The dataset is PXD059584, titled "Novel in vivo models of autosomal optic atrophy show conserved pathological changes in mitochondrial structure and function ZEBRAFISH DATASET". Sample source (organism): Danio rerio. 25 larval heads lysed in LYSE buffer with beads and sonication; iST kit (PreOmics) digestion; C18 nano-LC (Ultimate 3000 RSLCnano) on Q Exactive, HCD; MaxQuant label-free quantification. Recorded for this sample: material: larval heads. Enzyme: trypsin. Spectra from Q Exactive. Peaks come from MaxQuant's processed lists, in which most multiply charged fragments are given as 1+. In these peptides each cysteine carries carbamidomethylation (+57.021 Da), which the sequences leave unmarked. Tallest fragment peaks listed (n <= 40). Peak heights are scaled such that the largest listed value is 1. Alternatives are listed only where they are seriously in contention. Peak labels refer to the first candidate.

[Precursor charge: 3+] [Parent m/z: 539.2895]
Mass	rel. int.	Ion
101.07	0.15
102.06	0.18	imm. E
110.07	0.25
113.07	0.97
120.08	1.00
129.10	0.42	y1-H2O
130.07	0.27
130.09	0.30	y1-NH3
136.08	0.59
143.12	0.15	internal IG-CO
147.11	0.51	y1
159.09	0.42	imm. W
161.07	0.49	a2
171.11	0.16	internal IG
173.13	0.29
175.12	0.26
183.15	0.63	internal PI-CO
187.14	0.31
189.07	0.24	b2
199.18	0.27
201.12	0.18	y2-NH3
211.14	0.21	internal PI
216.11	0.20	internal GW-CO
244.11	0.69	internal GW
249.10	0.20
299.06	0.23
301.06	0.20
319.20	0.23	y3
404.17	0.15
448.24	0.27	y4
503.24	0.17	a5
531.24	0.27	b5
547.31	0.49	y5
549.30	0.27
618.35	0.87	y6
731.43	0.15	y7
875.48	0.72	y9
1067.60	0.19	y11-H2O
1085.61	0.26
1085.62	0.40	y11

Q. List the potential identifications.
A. GMGWVPIGSLAVETAK
Assignment confidence: 0.99